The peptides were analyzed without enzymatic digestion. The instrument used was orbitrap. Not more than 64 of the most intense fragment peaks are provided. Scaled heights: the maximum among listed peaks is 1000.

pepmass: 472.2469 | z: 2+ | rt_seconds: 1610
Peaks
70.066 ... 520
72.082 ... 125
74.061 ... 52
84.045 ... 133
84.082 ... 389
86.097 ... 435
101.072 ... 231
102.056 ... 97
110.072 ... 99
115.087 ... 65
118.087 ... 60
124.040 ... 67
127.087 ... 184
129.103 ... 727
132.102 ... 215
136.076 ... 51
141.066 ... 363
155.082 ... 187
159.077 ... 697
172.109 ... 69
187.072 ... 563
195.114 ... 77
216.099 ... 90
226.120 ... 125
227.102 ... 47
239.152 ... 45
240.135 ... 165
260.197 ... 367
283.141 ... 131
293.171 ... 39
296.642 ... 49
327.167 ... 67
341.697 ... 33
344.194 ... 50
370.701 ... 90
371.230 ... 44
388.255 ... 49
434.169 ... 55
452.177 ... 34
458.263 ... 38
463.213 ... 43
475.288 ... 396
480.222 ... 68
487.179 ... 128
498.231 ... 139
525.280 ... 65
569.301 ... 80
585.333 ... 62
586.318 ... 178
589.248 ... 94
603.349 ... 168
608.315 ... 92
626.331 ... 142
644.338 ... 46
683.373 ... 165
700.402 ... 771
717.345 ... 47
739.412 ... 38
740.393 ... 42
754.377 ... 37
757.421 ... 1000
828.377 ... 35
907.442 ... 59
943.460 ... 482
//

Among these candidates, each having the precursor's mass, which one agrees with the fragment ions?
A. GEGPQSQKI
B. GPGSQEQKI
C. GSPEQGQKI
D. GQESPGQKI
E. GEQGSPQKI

Candidate A.

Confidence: very high, 99%
Peak annotations: [(132.102, "y1"), (260.197, "y2"), (388.255, "y3"), (475.288, "y4"), (603.349, "y5"), (700.402, "y6"), (757.421, "y7"), (187.072, "b2"), (371.230, "y3-NH3"), (458.263, "y4-NH3"), (585.333, "y5-H2O"), (586.318, "y5-NH3"), (293.171, "y5-H2O^2"), (683.373, "y6-NH3"), (341.697, "y6-H2O^2"), (739.412, "y7-H2O"), (740.393, "y7-NH3"), (370.701, "y7-NH3^2"), (452.177, "b5-NH3"), (159.077, "a2"), (216.099, "a3"), (127.087, "internal GP-CO"), (155.082, "internal GP"), (226.120, "internal PQ"), (283.141, "internal GPQ"), (344.194, "internal SQK"), (70.066, "imm(P)"), (84.045, "imm(E-H2O)"), (84.082, "imm(K-NH3)"), (86.097, "imm(L/I)"), (101.072, "imm(Q)"), (102.056, "imm(E)")]